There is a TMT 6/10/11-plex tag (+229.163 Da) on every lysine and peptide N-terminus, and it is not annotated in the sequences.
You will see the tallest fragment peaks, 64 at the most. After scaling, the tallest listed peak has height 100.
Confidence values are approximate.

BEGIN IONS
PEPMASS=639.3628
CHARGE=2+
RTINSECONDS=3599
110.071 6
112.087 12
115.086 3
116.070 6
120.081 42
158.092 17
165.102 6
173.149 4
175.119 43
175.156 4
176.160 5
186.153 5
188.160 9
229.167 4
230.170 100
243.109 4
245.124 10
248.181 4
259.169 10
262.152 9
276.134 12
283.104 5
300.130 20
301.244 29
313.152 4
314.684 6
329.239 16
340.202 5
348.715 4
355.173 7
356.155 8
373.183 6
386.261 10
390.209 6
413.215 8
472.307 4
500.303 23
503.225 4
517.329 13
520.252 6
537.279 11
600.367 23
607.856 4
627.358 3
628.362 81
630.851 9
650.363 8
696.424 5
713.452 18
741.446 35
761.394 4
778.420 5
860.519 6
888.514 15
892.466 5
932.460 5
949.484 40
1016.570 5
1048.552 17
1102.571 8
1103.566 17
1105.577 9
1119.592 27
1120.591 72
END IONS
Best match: VGNQIFQSR
P(correct): 0.99
Alternatives: -
Modifications: only the fixed ones | Calculated mass: 1276.7091 Da | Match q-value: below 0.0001 | Source protein: Extended synaptotagmin-2 (ESYT2, A0FGR8) | Position in protein: 420-428 | Organism: Homo sapiens | Observed mass: 1276.711 Da
Peak assignments:
112.087  Imm-R-NH3
120.081  Imm-F
158.092  y1-NH3
175.119  y1
230.170  whole tag
243.109  internal NQ
245.124  y2-NH3
262.152  y2
276.134  internal FQ
300.130  internal GNQ
301.244  a1
329.239  b1
373.183  y3-NH3
386.261  b2
390.209  y3
413.215  internal GNQI
472.307  a3
500.303  b3
520.252  y4-NH3
537.279  y4
600.367  a4
628.362  b4
630.851  prec-NH3++
650.363  y5
713.452  a5
741.446  b5
761.394  y6-NH3
778.420  y6
860.519  a6
888.514  b6
892.466  y7
932.460  y8-NH3
949.484  y8
1016.570  b7

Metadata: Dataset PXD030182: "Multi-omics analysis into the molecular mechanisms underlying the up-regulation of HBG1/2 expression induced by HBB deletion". Sample source (organism): Homo sapiens. Sample details: strain: HUDEP2; material: cells; mixed conditions: wild type and HBB knockout. Digestion: trypsin. Mass spectrometer: LTQ Orbitrap. Fragmentation method: HCD.